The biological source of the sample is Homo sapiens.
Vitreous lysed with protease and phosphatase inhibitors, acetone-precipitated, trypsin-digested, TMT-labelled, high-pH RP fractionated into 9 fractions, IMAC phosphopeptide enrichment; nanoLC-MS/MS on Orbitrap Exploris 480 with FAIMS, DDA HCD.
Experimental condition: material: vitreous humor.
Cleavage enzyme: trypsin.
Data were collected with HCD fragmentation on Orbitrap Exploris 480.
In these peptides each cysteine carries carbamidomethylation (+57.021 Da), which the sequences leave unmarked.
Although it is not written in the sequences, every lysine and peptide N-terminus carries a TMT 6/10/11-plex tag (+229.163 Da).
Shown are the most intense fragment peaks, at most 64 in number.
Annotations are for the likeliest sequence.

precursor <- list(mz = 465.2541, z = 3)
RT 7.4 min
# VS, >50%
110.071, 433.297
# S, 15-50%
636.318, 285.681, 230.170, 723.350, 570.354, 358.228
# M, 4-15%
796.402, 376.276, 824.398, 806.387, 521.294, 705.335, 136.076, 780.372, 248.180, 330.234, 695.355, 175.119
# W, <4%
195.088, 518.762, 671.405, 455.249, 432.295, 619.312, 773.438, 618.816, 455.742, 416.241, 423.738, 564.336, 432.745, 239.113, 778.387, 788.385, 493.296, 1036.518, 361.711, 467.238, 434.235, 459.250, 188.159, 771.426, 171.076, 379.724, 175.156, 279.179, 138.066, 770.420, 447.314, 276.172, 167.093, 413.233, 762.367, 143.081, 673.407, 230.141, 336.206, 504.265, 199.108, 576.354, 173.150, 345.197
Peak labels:
  376.28 y1 +K
  433.30 y2 +G
  570.35 y3 +H
  285.68 y3++
  671.41 y4 +T
  336.21 y4++
  379.72 y5++ +S
  1036.52 y7 +YD
  518.76 y7++
  358.23 b1 +Q
  521.29 b2 +Y
  636.32 b3 +D
  723.35 b4 +S
  824.40 b5 +T
  504.27 b2-NH3
  705.34 b4-H2O
  806.39 b5-H2O
  330.23 a1
  493.30 a2
  695.36 a4
  796.40 a5
  459.25 precursor-H2O+++
  167.09 int HG-CO
  195.09 int HG
  239.11 int TH
  110.07 immonium H
  136.08 immonium Y
  230.17 whole tag
Potential peptides: {"QYDSTHGK": "very strong"}
Chemical formula: C55[13C]8H98N14[15N]2O19; Theoretical neutral mass: 1392.7403 Da; Explained intensity: 85%; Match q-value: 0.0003; Source protein: Glyceraldehyde-3-phosphate dehydrogenase (GAPDH, P04406); Organism: Homo sapiens; Neutral mass: 1392.740 Da; Termini: one end was not made by the enzyme